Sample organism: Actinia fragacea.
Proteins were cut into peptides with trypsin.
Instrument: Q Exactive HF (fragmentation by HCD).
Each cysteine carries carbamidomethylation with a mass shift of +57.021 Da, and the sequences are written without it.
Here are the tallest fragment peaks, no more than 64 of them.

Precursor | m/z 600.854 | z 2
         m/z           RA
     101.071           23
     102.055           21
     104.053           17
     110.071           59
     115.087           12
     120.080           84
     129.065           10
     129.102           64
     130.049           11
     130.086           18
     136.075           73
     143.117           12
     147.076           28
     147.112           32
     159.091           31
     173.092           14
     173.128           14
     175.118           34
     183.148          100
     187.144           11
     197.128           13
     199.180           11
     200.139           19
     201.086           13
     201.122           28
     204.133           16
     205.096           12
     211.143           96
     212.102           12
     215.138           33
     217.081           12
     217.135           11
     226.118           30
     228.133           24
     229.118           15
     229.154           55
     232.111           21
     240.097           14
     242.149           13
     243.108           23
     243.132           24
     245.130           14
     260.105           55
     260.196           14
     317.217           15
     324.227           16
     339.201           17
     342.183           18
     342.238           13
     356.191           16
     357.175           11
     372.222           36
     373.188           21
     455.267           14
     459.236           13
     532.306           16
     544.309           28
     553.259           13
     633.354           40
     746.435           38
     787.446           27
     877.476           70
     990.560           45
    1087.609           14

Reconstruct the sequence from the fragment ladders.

The 2+ precursor at m/z 600.854 corresponds to a neutral mass of 1199.693 Da.

y ladder (C-terminus first), start = water + proton (19.018):
y1 147.112: +128.094 = K
y2 204.133: +57.021 = G
y3 317.217: +113.084 = L/I
y5 532.306: +215.089 = a gap that fits N + T, or Q + S (order open)
y6 633.354: +101.048 = T
y7 746.435: +113.081 = L/I
y8 877.476: +131.041 = M
y9 990.560: +113.084 = L/I
y10 1087.609: +97.049 = P
From the final y ion to the full peptide (MH+): 113.09 = L/I

Stepping through the b ions from the N-terminus, beginning from a proton (1.007):
b2 211.143: +210.136 = a gap that fits L/I + P (order open)
b3 324.227: +113.084 = L/I
b4 455.267: +131.040 = M

Together the steps give LPLMLT<gap 215.089>LGK, with each open stretch written as its mass. Any L could be I.

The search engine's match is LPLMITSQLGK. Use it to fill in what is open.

SQ weighs 215.091, for the gap of 215.089.
Peptide mass: 1199.695 Da (calculated).

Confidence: 99%
Assignments:
ion	m/z
imm(Q)	101.071
imm(M)	104.053
y1-H2O	129.102
y1-NH3	130.086
y1	147.112
a2	183.148
y2	204.133
b2	211.143
y3	317.217
b3	324.227
int. PLM	342.183
b4	455.267
y5	532.306
y10^2	544.309
y6	633.354
y7	746.435
y8	877.476
y9	990.560
y10	1087.609